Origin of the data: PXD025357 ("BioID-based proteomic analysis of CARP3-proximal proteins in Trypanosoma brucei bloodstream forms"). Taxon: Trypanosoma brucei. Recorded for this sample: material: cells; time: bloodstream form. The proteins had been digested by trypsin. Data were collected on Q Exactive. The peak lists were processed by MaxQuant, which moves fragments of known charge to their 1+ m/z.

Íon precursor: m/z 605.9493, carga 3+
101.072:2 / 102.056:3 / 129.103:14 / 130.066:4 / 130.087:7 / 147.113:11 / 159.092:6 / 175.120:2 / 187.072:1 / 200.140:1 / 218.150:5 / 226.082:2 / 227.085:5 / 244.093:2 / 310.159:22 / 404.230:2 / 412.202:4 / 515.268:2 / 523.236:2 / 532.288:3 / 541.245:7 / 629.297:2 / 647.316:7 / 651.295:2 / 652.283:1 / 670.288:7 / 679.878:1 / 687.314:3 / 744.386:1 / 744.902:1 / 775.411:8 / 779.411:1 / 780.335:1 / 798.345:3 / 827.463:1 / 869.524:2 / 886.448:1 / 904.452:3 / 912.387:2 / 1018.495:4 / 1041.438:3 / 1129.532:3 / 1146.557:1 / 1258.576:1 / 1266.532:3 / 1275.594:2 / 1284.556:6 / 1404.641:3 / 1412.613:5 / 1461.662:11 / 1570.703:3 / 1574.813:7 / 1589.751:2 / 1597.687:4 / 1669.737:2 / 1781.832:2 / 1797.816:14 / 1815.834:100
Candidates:
* K[Biotin]GEEQNEKDQWAK [fair]
What each peak is: y1 (147.113), y2 (218.150), y3 (404.230), y4 (532.288), y5 (647.316), y6 (775.411), y7 (904.452), y8 (1018.495), y9 (1146.557), y10 (1275.594), y11 (1404.641), y12 (1461.662), b2 (412.202), b3 (541.245), b4 (670.288), b5 (798.345), b6 (912.387), b7 (1041.438), b9 (1284.556), b10 (1412.613), b12 (1669.737), y1-H2O (129.103), y1-NH3 (130.087), y2-H2O (200.140), y7-H2O (886.448), y9-NH3 (1129.532), y10-NH3 (1258.576), b3-H2O (523.236), b4-H2O (652.283), b5-H2O (780.335), parent (1815.834), Q immonium (101.072), E immonium (102.056), W immonium (159.092)